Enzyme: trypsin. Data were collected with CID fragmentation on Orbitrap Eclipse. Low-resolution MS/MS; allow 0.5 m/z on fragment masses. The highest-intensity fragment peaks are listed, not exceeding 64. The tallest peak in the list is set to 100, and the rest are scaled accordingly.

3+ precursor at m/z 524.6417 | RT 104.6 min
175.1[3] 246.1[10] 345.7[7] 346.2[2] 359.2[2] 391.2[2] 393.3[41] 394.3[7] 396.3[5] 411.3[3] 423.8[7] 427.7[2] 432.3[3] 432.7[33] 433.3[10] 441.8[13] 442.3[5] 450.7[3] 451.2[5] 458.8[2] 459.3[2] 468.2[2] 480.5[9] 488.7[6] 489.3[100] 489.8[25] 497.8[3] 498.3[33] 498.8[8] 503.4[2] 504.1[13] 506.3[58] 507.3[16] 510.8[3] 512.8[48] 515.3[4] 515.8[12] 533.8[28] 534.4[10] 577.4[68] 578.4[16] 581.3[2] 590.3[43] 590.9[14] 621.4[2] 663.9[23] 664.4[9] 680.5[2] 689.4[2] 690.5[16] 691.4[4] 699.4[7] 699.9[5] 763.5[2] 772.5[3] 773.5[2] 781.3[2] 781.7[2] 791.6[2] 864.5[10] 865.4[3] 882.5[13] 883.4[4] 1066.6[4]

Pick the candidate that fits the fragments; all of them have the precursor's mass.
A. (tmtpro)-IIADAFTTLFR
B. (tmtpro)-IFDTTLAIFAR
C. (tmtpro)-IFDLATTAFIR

The answer is (tmtpro)-IFDTTLAIFAR, option B. Count of matched b and y ions: 2 for A, 14 for B and 7 for C.

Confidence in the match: 99%
Matched peaks:
* 175.1 = y1
* 246.1 = y2
* 393.3 = y3
* 506.3 = y4
* 577.4 = y5
* 690.5 = y6
* 345.7 = y6²⁺
* 791.6 = y7
* 396.3 = y7²⁺
* 504.1 = y9²⁺
* 680.5 = b3
* 882.5 = b5
* 441.8 = b5²⁺
* 498.3 = b6²⁺
* 1066.6 = b7
* 533.8 = b7²⁺
* 590.3 = b8²⁺
* 663.9 = b9²⁺
* 699.4 = b10²⁺
* 864.5 = b5-H2O
* 432.7 = b5-H2O²⁺
* 489.3 = b6-H2O²⁺ or y4-NH3
* 394.3 = y3 iso1
* 507.3 = y4 iso1
* 578.4 = y5 iso1
* 691.4 = y6 iso1
* 865.4 = b5-H2O iso1
* 883.4 = b5 iso1